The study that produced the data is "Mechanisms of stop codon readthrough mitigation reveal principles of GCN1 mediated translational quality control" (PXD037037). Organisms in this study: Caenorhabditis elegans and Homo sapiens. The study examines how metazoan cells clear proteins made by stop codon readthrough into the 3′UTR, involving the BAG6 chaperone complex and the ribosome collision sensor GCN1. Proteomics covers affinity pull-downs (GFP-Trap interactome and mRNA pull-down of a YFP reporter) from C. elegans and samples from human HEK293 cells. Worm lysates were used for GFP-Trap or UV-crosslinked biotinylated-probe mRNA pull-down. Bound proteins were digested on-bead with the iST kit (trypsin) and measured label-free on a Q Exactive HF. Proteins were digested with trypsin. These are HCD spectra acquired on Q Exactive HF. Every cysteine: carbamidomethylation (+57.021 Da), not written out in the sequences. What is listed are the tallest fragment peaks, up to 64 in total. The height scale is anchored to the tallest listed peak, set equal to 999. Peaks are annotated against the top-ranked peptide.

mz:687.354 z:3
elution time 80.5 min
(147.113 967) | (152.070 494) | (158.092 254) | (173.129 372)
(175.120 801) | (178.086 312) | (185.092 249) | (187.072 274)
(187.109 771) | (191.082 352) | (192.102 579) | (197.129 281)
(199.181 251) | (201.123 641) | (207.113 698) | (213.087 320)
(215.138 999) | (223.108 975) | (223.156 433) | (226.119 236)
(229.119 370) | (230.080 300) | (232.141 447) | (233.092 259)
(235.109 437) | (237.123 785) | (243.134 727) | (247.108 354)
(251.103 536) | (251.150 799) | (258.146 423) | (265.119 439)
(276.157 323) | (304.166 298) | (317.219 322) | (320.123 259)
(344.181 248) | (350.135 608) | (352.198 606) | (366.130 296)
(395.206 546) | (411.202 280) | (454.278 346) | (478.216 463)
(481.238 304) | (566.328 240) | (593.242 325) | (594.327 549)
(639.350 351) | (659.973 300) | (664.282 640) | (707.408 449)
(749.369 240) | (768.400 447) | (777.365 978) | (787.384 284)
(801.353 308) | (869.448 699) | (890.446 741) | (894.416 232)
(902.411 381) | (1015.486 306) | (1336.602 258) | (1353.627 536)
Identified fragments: 147.11 [y1], 317.22 [y3], 454.28 [y4], 768.40 [y7], 869.45 [y8], 243.13 [b2], 344.18 [b3], 594.33 [b5], 707.41 [b6], 1336.60 [y13-NH3], 215.14 [a2], 566.33 [a5], 352.20 [internal TIH], 481.24 [internal ETIH]
Top candidate: IETIHLPDNGTTENAHGLK (prob. 99%)
Modifications: none
Formula: C88H142N26O31
Monoisotopic mass: 2059.0334 Da
Matched intensity: 24%
Cleavages seen: 9 of 18
Protein match: Phosphatidylinositol transfer protein N-terminal domain-containing protein (CELE_Y54F10AR.1, Q965T2)
Taxon: Caenorhabditis elegans
Precursor neutral mass: 2059.040 Da